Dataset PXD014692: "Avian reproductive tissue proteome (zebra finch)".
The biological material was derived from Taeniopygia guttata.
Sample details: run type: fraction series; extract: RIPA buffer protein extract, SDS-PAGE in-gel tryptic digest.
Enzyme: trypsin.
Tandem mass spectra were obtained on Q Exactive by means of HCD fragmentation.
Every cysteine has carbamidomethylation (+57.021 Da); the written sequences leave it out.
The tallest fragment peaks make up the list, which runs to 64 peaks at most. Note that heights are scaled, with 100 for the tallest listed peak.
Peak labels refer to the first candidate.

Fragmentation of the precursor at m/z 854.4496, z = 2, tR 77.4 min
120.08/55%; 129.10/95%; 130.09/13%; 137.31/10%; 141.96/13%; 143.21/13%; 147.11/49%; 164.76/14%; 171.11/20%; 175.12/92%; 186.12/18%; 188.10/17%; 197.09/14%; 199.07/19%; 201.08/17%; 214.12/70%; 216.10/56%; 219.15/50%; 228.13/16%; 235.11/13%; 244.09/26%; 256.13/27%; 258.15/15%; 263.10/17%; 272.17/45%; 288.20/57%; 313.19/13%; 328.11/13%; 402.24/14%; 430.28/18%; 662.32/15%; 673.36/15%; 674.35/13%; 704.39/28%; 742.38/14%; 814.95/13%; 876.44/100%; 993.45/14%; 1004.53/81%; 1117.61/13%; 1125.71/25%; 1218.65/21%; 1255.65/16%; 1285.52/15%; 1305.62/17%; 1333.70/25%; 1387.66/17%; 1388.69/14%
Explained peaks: y1+ at 175.12, y2+ at 288.20, y6+ at 704.39, y8+ at 876.44, y9+ at 1004.53, y10+ at 1117.61, y11+ at 1218.65, y12+ at 1333.70, a2+ at 219.15, imm. F at 120.08
Possible sequences: {"FVQDTLKGDSVTEIR": "confident"}
Error: +0.4 ppm; Protein: Trafficking protein particle complex subunit (TRAPPC3, A0A674H4X0); Location: 166-180